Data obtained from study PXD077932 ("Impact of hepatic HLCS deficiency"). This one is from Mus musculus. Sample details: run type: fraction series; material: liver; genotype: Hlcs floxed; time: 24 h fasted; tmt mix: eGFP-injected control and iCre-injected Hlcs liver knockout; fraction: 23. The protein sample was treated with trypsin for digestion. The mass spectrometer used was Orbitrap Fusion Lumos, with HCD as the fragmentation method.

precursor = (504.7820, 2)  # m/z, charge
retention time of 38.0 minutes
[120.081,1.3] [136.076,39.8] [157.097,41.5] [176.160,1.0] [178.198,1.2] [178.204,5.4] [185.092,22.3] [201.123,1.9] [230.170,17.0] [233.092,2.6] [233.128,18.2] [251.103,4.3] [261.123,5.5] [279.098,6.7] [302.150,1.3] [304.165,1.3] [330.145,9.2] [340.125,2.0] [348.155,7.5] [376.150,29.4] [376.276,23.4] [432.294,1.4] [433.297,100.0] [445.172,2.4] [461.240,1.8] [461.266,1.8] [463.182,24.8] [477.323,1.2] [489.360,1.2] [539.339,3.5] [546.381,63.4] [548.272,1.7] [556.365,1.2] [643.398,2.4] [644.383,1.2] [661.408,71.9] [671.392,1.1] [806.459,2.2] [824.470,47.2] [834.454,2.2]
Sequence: SPYDIGK(tmt)
Confidence: 0.99
Chemical formula: C43[13C]4H74N9[15N]O14 | Mass error: +0.4 ppm | Intensity explained: 94% | Backbone bonds with an ion: 6 of 6 | Observed mass: 1007.549 Da | Order not shown by the fragments: none
Fragment matches: 136.076 immonium Y, 157.097 a2, 185.092 b2, 230.170 cleaved tag, 233.128 internal-PY-28, 251.103 internal-YD-28, 261.123 internal-PY, 279.098 internal-YD, 330.145 b3-18, 348.155 b3, 376.150 internal-PYD, 376.276 y1, 433.297 y2, 445.172 b4-18, 461.266 y6(2+), 463.182 b4, 546.381 y3, 643.398 y4-18, 644.383 y4-17, 661.408 y4, 806.459 y5-18, 824.470 y5